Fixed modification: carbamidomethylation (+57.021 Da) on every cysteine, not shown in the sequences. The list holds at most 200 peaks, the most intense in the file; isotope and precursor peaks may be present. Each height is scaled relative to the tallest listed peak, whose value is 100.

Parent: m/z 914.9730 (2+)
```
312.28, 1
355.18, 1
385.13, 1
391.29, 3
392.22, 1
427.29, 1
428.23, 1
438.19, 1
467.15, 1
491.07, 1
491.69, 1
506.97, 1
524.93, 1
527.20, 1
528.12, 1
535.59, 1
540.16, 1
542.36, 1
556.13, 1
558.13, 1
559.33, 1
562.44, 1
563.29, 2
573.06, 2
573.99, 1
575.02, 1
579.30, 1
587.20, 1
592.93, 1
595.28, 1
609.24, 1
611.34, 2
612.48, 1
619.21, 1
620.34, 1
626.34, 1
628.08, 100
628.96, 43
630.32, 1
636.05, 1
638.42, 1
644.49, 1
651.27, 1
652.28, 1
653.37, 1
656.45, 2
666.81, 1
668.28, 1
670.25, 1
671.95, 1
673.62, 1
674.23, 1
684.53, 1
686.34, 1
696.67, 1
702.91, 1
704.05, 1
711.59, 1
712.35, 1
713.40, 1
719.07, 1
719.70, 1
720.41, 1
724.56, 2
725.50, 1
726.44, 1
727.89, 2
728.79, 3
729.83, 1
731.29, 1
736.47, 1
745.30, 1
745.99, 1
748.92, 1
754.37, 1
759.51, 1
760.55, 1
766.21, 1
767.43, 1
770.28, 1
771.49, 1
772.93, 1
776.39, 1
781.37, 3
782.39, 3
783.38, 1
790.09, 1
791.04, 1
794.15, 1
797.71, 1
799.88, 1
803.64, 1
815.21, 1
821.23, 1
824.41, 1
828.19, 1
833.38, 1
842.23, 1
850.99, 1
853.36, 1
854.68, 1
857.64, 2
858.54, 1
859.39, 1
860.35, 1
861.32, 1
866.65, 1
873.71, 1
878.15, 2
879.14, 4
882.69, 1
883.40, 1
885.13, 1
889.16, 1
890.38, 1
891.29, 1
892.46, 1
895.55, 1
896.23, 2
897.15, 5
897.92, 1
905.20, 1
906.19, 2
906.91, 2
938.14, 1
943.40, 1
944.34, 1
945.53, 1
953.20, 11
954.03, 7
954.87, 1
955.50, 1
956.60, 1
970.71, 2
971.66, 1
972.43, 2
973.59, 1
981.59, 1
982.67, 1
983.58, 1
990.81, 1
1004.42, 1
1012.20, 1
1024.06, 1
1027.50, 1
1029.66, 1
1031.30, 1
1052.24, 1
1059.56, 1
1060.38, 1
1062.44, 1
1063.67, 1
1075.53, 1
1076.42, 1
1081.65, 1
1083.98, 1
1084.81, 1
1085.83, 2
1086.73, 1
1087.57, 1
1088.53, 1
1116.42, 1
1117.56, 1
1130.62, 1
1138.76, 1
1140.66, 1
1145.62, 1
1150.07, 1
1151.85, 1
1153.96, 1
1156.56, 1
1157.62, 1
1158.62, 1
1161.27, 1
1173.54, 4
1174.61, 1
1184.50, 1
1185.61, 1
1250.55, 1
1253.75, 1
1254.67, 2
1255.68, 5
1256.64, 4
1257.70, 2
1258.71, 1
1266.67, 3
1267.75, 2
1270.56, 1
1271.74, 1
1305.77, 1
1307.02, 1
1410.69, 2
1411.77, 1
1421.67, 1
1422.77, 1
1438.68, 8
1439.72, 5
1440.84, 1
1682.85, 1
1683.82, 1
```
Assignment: NYERPAQISGGPPAPFK [probable, 90%]
Mods: none; Formula: C83H125N23O24; Calculated monoisotopic mass: 1827.9268 Da; Precursor mass error: +2.5 ppm; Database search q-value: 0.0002; Precursor neutral mass: 1827.931 Da; Residues the ladder does not order: N1-R4, P5-G11, P12-A14, P15-K17
Identified fragments:
ion	m/z
y(3)	391.29
y(3) iso1	392.22
prec-H2O++	906.19
b(11)	1173.54
b(11) iso1	1174.61
y(13)	1266.67
y(13) iso1	1267.75
b(14)	1438.68
b(14) iso1	1439.72

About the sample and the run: The sample comes from Chlamydomonas reinhardtii. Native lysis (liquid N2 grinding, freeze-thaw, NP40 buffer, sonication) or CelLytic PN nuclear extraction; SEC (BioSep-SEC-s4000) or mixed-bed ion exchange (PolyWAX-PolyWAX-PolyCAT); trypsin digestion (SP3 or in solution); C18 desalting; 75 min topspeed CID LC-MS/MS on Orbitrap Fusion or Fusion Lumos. Protein digestion was performed with trypsin. Low-resolution MS/MS; allow 0.5 m/z on fragment masses.